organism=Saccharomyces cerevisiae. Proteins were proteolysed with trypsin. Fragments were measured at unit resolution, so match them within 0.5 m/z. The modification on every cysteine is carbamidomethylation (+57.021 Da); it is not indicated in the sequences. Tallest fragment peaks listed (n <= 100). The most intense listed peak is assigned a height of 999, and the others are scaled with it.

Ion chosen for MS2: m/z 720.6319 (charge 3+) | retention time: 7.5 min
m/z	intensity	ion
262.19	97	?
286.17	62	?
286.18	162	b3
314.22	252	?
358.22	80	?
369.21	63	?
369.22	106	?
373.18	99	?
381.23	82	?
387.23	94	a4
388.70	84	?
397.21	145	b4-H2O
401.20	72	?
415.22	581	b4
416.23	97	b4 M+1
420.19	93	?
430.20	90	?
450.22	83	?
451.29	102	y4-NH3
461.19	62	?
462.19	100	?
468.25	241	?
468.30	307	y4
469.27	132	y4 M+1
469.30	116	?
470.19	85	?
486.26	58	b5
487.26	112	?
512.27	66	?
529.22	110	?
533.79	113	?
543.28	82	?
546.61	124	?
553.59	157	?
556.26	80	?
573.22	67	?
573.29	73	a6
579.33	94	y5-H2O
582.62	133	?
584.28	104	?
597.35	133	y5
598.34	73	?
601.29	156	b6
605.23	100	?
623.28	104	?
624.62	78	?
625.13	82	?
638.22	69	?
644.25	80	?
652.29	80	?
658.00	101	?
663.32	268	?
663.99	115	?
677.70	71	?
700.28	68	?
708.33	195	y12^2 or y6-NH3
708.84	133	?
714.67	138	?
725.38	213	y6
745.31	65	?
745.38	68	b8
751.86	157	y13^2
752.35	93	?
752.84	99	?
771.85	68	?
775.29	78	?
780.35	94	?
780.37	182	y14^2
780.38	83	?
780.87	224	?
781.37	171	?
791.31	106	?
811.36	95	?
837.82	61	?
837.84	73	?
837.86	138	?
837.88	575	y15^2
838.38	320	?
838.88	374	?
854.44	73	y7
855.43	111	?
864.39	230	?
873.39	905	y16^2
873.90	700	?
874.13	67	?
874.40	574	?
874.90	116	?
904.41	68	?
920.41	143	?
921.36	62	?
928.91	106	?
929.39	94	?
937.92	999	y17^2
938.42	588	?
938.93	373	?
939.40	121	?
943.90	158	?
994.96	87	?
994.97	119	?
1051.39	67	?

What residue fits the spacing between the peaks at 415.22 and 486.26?
The residue matching the gap of 71.04 is alanine (A), residue mass 71.04.

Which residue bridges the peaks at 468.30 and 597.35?
Spacing 129.05 -> glutamate (E), residue mass 129.04.

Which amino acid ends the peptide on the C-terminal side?
That is lysine (K).

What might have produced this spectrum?
* GDLEADGSSDEETEQEPHSK - very high, 99%

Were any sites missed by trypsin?
Missed sites: 0.

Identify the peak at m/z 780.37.
The peak at m/z 780.37 belongs to y14^2, i.e. the last 14 residues (GSSDEETEQEPHSK), charge 2+.